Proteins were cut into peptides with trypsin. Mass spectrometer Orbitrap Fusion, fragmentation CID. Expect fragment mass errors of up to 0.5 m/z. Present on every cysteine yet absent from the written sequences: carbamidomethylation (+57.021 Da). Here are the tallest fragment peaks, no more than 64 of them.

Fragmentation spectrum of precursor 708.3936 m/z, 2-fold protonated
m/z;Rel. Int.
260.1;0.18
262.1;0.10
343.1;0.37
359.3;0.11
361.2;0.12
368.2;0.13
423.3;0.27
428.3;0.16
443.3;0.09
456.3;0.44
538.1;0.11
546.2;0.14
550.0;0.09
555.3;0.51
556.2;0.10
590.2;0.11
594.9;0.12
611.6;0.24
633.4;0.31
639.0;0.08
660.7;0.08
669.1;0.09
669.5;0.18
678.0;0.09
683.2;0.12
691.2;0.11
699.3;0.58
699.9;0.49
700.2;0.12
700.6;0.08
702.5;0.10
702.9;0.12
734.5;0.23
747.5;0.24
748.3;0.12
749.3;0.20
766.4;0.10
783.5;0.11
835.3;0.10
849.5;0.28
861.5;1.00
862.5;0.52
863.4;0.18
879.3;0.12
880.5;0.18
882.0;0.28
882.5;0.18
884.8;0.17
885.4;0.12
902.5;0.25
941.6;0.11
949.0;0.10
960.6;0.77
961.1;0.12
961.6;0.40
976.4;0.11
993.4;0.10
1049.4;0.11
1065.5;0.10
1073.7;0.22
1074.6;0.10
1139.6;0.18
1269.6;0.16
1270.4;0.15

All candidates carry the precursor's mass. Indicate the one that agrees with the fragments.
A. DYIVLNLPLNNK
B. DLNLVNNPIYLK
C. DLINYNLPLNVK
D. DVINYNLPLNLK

The answer is DLNLVNNPIYLK, option B.

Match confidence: almost certain
Ions assigned:
  260.1 y2
  343.1 b3
  423.3 y3
  428.3 a4
  456.3 b4
  555.3 b5
  556.2 b5 isotope
  633.4 y5
  669.5 b6
  699.3 parent-18^2+
  747.5 y6
  766.4 b7-17
  783.5 b7
  861.5 y7
  862.5 y7 isotope
  880.5 b8
  960.6 y8
  993.4 b9
  1073.7 y9
  1074.6 y9 isotope
  1139.6 b10-17
  1269.6 b11